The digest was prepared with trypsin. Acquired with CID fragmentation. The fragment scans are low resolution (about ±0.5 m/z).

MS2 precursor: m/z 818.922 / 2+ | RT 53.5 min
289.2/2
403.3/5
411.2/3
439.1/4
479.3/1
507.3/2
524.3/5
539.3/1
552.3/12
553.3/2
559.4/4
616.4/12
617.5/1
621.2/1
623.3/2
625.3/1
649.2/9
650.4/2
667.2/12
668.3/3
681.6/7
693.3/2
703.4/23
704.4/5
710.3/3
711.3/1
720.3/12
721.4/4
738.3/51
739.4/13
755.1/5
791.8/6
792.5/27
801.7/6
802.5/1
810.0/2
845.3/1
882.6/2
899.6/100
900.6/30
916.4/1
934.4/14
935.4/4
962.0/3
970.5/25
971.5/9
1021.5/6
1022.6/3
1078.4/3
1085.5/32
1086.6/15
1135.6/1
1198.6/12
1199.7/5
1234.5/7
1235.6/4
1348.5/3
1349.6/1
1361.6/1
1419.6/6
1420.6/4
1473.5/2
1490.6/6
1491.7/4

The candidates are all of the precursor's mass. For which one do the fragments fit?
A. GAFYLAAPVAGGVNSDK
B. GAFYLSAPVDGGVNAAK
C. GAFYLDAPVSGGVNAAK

C
Matched b and y ions per candidate: 12 for A, 19 for B and 25 for C.

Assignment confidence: 0.99
Peak labels:
  899.6 y(10)
  738.3 b(7)
  1085.5 y(12)
  900.6 y(10) iso1
  970.5 y(11)
  703.4 y(8)
  1086.6 y(12) iso1
  934.4 b(9)
  739.4 b(7) iso1
  720.3 b(7)-H2O
  552.3 b(5)
  1198.6 y(13)
  616.4 y(7)
  667.2 b(6)
  649.2 b(6)-H2O
  971.5 y(11) iso1
  1234.5 b(13)
  1490.6 b(16)
  1021.5 b(10)
  1419.6 b(15)
  403.3 y(4)
  524.3 a(5)
  704.4 y(8) iso1
  1199.7 y(13) iso1
  755.1 y(15)++
  1235.6 b(13) iso1
  439.1 b(4)
  935.4 b(9) iso1
  1420.6 b(15) iso1
  721.4 b(7)-H2O iso1
  559.4 y(6)
  1022.6 b(10) iso1
  668.3 b(6) iso1
  1078.4 b(11)
  411.2 a(4)
  1348.5 b(14)
  710.3 a(7)
  553.3 b(5) iso1
  650.4 b(6)-H2O iso1
  810.0 parent-H2O++
  882.6 y(10)-NH3
  289.2 y(3)
  617.5 y(7) iso1
  916.4 b(9)-H2O
  1135.6 b(12)
  1349.6 b(14) iso1